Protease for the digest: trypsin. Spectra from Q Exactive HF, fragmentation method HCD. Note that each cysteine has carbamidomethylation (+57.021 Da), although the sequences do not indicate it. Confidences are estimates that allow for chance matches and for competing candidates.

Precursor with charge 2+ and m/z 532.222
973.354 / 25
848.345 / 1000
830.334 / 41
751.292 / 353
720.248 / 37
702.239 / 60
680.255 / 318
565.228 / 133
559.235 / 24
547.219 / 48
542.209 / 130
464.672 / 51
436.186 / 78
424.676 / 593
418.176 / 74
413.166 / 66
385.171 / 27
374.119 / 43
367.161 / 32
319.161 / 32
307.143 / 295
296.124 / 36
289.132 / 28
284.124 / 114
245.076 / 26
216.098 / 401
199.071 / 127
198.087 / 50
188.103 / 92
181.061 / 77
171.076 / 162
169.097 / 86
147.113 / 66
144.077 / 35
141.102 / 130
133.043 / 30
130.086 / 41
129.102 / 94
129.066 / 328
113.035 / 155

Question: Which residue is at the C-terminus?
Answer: Lysine, K.

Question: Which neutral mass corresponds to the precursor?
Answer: With 1.00728 as the proton mass, (m/z − 1.00728) × 2 = 1062.429 Da.

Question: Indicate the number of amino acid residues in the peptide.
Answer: Residues: 9.

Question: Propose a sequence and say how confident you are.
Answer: TNPADEECK [firm, 99%]

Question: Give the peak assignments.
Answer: y1-H2O 129.102; y1-NH3 130.086; immonium C(cam) 133.043; PA-CO internal 141.102; y1 147.113; PA internal 169.097; a2 188.103; b2-H2O 198.087; b2-NH3 199.071; b2 216.098; DE internal 245.076; PAD internal 284.124; y2-H2O 289.132; b3-NH3 296.124; y2 307.143; b4-NH3 367.161; DEE internal 374.119; PADE internal 413.166; y3-H2O 418.176; y7++ 424.676; y3 436.186; PADEE internal 542.209; y4-H2O 547.219; y4 565.228; y5 680.255; PADEEC internal 702.239; y6 751.292; y7-H2O 830.334; y7 848.345

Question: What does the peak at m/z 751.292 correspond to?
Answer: At m/z 751.292 the ion is y6, which denotes the last 6 residues (ADEECK), charge 1+.